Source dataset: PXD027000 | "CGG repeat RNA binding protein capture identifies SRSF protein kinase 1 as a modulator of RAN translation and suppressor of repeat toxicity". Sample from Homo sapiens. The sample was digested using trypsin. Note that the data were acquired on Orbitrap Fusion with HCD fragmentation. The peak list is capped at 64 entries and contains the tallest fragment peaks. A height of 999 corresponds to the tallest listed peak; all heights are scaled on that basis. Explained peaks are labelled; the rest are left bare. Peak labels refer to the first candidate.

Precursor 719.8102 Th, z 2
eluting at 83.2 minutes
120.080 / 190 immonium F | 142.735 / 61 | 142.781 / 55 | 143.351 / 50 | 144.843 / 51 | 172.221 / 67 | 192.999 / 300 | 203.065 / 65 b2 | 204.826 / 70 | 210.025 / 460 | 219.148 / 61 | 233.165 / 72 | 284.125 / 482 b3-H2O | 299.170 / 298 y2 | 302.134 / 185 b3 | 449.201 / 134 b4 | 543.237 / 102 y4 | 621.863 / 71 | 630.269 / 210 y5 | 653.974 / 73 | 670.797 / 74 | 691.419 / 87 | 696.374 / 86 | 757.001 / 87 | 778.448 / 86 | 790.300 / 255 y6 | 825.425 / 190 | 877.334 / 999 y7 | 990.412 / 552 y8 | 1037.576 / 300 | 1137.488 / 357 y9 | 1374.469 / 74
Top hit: DSVFLSC[Carbamidomethyl]SEDNR[Label:13C(6)15N(4)]
Confidence: 0.99
Molecular formula: C51[13C]6H89N13[15N]4O24S | Matched intensity: 62% | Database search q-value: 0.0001 | Source protein: Methylosome protein WDR77 (WDR77, Q9BQA1) | Residues: 180-191 | Organism: Homo sapiens